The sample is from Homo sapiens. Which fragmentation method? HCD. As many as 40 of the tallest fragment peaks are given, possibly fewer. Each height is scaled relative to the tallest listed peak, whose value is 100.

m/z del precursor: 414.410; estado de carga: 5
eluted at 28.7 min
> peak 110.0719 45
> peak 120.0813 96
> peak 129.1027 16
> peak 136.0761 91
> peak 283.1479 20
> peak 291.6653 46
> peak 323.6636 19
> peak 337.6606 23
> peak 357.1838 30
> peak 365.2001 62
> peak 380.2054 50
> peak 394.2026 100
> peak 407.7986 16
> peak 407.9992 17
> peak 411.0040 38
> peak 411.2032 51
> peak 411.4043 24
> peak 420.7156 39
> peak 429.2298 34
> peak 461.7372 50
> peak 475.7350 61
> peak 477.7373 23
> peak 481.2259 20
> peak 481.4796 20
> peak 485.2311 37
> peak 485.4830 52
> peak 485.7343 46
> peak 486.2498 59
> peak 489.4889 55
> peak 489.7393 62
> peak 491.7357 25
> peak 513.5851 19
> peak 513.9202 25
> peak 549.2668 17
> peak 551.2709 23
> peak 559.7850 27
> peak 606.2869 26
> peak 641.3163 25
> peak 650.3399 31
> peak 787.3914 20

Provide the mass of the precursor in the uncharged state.
The neutral mass is 2067.014 Da, from (m/z − 1.00728) × 5.

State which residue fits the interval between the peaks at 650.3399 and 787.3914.
With a residue mass of 137.0589, histidine (H) matches the gap of 137.0515.

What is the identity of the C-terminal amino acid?
Asparagine, written N.

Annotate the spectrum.
110.0719 immonium H, 120.0813 immonium F, 136.0761 immonium Y, 283.1479 y4-NH3^2, 291.6653 y4^2, 365.2001 y5^2, 394.2026 b6^2, 411.0040 precursor-NH3^5, 411.2032 precursor-NH3^5+i, 411.4043 precursor-NH3^5+2i, 420.7156 y6-NH3^2, 429.2298 y6^2, 475.7350 b7^2, 477.7373 y7-NH3^2, 486.2498 y7^2, 549.2668 b8^2, 551.2709 y8-NH3^2, 559.7850 y8^2, 606.2869 b9^2, 641.3163 y9^2, 650.3399 b5, 787.3914 b6

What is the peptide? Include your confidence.
INRHEHYFNQFHRRN, probability 0.99

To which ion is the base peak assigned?
The ion at m/z 394.2026 is b6^2, corresponding to the first 6 residues (INRHEH), charge 2+.

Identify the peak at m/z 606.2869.
m/z 606.2869 = b9^2; the first 9 residues (INRHEHYFN), charge 2+.

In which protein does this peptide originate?
Calreticulin-3 (CALR3, Q96L12), residues 368 to 382.

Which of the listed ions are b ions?
b5, b6, b7, b8 and b9.